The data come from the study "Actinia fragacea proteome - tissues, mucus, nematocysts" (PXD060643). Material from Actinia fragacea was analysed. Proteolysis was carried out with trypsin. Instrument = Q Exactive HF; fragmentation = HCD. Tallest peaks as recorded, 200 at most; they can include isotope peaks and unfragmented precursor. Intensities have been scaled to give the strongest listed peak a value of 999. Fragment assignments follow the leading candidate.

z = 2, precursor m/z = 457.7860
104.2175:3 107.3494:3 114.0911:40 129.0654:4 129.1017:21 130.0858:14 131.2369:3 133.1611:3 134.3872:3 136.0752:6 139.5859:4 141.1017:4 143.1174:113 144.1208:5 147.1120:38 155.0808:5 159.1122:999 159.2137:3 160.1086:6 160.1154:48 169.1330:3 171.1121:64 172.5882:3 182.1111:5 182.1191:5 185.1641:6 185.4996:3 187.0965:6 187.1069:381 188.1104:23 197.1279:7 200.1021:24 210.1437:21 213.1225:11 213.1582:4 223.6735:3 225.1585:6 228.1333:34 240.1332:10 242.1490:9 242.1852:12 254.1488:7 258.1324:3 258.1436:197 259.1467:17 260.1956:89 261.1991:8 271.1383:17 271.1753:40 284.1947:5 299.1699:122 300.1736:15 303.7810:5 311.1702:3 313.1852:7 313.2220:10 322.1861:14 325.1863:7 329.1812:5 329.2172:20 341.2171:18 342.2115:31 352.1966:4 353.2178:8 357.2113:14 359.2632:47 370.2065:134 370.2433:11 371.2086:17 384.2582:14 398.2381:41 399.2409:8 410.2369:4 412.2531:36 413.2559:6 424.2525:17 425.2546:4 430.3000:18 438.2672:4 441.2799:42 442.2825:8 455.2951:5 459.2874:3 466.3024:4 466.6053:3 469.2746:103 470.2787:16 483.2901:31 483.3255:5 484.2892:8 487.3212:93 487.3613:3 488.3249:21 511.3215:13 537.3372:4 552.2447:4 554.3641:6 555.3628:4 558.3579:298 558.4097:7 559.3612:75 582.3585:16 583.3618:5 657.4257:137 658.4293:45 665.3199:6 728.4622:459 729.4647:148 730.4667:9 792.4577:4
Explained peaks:
147.1120  y1 +K
260.1956  y2 +I
359.2632  y3 +V
430.3000  y4 +A
487.3212  y5 +G
558.3579  y6 +A
657.4257  y7 +V
329.2172  y7++
728.4622  y8 +A
187.1069  b2 +SV
258.1436  b3 +A
357.2113  b4 +V
129.1017  y1-H2O
130.0858  y1-NH3
242.1852  y2-H2O
240.1332  b3-H2O
410.2369  b5-H2O
159.1122  a2
129.0654  AG internal
143.1174  VA-CO internal
171.1121  VA internal
185.1641  VI-CO internal
200.1021  AGA internal
213.1582  VI internal
228.1333  VAG internal
242.1490  AVA internal
284.1947  AVI internal
299.1699  AVAG internal
341.2171  VAVA internal
144.1208  VA-CO internal M+1
160.1154  a2 M+1
188.1104  b2 M+1
259.1467  b3 M+1
261.1991  y2 M+1
300.1736  AVAG internal M+1
488.3249  y5 M+1
559.3612  y6 M+1
658.4293  y7 M+1
729.4647  y8 M+1
730.4667  y8 M+2
Top candidate: SVAVAGAVIK, 0.99
Modified residues: none | Calculated mass: 913.5597 Da | Precursor mass error: -2.4 ppm | Bond coverage: 8 of 9 | Precursor neutral mass: 913.557 Da